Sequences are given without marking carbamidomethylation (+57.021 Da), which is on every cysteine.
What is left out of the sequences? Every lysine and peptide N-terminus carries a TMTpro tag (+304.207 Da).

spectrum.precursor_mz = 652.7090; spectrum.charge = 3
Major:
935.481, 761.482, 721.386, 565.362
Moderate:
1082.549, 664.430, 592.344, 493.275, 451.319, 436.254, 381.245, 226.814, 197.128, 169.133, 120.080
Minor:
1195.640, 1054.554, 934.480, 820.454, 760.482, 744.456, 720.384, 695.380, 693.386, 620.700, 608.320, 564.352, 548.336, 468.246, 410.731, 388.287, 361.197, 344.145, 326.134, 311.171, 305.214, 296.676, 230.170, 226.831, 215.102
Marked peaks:
| m/z | ion |
|---|---|
| 451.319 | y1 |
| 565.362 | y2 |
| 664.430 | y3 |
| 761.482 | y4 |
| 381.245 | y4 2+ |
| 436.254 | b1 |
| 493.275 | b2 |
| 592.344 | b3 |
| 721.386 | b4 |
| 820.454 | b5 |
| 935.481 | b6 |
| 1082.549 | b7 |
| 1195.640 | b8 |
| 548.336 | y2-NH3 |
| 744.456 | y4-NH3 |
| 564.352 | a3 |
| 693.386 | a4 |
| 1054.554 | a7 |
| 169.133 | PV-CO internal |
| 197.128 | PV internal |
| 215.102 | VD internal |
| 311.171 | PVN internal |
| 326.134 | EVD-H2O internal |
| 344.145 | EVD internal |
| 120.080 | immonium F |
| 305.214 | tag ion |
Suggested sequence: MGVEVDFLPVNK
Estimated probability: 0.99
Modified residues: only the fixed ones
Molecular formula: C77[13C]14H148N16[15N]4O24S
Calculated mass: 1955.1047 Da
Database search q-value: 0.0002
Organism: Bdellovibrio bacteriovorus
Precursor neutral mass: 1955.105 Da

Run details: Taxon: Bdellovibrio bacteriovorus HD100. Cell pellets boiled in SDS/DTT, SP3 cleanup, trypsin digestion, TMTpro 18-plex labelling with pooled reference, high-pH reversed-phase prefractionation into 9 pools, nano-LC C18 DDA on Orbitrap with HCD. Sample details: strain: HD100 and K-12 MG1655; material: cell pellet; genotype: wild type; medium: Ca/HEPES buffer. Protein cleavage by trypsin. What were the spectra measured on? Orbitrap Fusion Lumos.